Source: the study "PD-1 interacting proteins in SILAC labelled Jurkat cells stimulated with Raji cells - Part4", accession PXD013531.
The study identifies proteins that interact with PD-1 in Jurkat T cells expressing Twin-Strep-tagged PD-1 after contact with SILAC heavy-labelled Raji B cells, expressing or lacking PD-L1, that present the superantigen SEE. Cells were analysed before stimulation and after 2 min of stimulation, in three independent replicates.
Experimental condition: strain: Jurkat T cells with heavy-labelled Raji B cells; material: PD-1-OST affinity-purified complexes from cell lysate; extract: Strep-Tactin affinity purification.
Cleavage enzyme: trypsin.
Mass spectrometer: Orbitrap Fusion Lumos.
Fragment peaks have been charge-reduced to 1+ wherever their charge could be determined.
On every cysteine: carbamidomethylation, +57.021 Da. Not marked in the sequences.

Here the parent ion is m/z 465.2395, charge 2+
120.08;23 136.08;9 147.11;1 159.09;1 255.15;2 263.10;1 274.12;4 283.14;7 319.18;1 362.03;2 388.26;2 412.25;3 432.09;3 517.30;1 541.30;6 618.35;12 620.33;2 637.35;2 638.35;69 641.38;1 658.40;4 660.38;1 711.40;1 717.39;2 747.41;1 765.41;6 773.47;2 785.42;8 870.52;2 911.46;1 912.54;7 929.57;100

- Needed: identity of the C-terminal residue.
  Arginine, symbol R.

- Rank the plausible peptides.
  GSFPENLR[Label:13C(6)15N(4)] (high, 99%)

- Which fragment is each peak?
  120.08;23 [F immonium] 136.08;9 [?] 147.11;1 [?] 159.09;1 [?] 255.15;2 [?] 263.10;1 [?] 274.12;4 [b3-H2O] 283.14;7 [?] 319.18;1 [?] 362.03;2 [?] 388.26;2 [?] 412.25;3 [y3] 432.09;3 [?] 517.30;1 [?] 541.30;6 [y4] 618.35;12 [?] 620.33;2 [y5-H2O] 637.35;2 [?] 638.35;69 [y5] 641.38;1 [?] 658.40;4 [?] 660.38;1 [?] 711.40;1 [?] 717.39;2 [?] 747.41;1 [?] 765.41;6 [?] 773.47;2 [?] 785.42;8 [y6] 870.52;2 [?] 911.46;1 [?] 912.54;7 [?] 929.57;100 [?]

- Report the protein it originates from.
  HLA class II histocompatibility antigen gamma chain (CD74, P04233), residues 160 to 167.